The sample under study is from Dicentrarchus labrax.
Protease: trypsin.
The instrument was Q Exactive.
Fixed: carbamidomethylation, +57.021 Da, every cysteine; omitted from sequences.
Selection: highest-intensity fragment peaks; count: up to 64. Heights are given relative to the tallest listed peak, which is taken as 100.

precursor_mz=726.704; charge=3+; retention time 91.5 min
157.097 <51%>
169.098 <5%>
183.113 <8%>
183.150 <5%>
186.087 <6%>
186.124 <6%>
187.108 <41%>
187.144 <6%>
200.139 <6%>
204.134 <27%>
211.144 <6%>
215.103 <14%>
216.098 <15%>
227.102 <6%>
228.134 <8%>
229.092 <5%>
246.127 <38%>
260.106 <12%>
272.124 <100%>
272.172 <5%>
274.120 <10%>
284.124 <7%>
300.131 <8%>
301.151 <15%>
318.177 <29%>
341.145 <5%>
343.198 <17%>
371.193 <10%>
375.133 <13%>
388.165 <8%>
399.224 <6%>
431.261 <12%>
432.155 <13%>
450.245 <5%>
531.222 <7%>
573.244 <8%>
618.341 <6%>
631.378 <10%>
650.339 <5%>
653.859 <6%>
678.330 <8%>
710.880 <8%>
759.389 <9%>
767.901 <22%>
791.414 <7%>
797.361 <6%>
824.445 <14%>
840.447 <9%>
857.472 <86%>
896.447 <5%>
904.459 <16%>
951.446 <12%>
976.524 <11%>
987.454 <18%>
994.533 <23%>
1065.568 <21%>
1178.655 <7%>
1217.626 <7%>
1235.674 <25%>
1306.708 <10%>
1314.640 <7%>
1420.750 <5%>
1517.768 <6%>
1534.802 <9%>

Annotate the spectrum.
y2 +GK at 204.134 | y3 +N at 318.177 | y4 +L at 431.261 | y6 +SL at 631.378 | y8 +PE at 857.472 | y9 +H at 994.533 | y10 +A at 1065.568 | y11 +L at 1178.655 | y12 +G at 1235.674 | y12(2+) at 618.341 | y13 +A at 1306.708 | y13(2+) at 653.859 | y14 +N at 1420.750 | y14(2+) at 710.880 | y15 +N at 1534.802 | y15(2+) at 767.901 | y16(2+) +I at 824.445 | y17(2+) +C at 904.459 | b2 +GV at 157.097 | b3 +D at 272.124 | b4 +V at 371.193 | b5 +C at 531.222 | y2-H2O at 186.124 | y2-NH3 at 187.108 | y3-NH3 at 301.151 | y8-NH3 at 840.447 | y9-H2O at 976.524 | y15-NH3 at 1517.768 | y15-NH3(2+) at 759.389 | a4 at 343.198 | NA internal at 186.087 | IN-CO internal at 200.139 | VD internal at 215.103 | PE internal at 227.102 | IN internal at 228.134 | NN internal at 229.092 | CI-CO internal at 246.127 | VC internal at 260.106 | CI internal at 274.120 | NNA internal at 300.131 | DVC internal at 375.133 | CIN internal at 388.165

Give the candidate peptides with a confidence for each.
GVDVCINNAGLAHPESLLNGK
Confidence: 99%

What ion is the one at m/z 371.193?
The identity of the m/z 371.193 peak is b4: the first 4 residues (GVDV), charge 1+.

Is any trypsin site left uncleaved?
Missed cleavages: none.

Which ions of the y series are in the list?
y2, y3, y4, y6, y8, y9, y10, y11, y12, y13, y14, y15, y16 and y17.